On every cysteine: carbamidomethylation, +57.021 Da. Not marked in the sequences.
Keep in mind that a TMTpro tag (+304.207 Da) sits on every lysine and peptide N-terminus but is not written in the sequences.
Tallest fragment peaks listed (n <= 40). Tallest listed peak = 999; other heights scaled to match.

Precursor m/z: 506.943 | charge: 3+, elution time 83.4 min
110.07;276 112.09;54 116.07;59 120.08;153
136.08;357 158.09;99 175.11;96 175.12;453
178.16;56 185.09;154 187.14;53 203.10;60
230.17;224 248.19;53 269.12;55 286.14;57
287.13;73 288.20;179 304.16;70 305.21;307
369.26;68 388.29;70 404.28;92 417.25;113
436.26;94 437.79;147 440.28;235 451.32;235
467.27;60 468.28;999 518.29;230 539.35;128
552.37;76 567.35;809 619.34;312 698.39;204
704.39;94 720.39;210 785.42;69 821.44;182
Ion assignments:
imm R-NH3 112.09
imm Y 136.08
y1-NH3 158.09
int(TT-CO) 175.11
y1 175.12
int(TT-H2O) 185.09
int(TT) 203.10
y2-NH3 287.13
y2 304.16
tag ion 305.21
y3 417.25
a1 440.28
b1 468.28
y4 518.29
a2 539.35
b2 567.35
y5 619.34
b3 698.39
y6 720.39
y7 821.44
Call: YVMTTTTLER
How sure: very high, 99%
Modified residues: only the fixed ones
Theoretical neutral mass: 1517.8084 Da
Intensity explained: 70%
Bond coverage: 9 of 9
From protein: Eukaryotic translation initiation factor 2 subunit 1 (EIF2S1, P05198)
Protein positions: 235-244
Taxon: Homo sapiens

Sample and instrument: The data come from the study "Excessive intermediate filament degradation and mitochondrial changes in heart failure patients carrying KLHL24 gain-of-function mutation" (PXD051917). Species: Homo sapiens. Proteins were subjected to digestion with trypsin. Acquisition details: instrument Orbitrap Exploris 480, fragmentation HCD.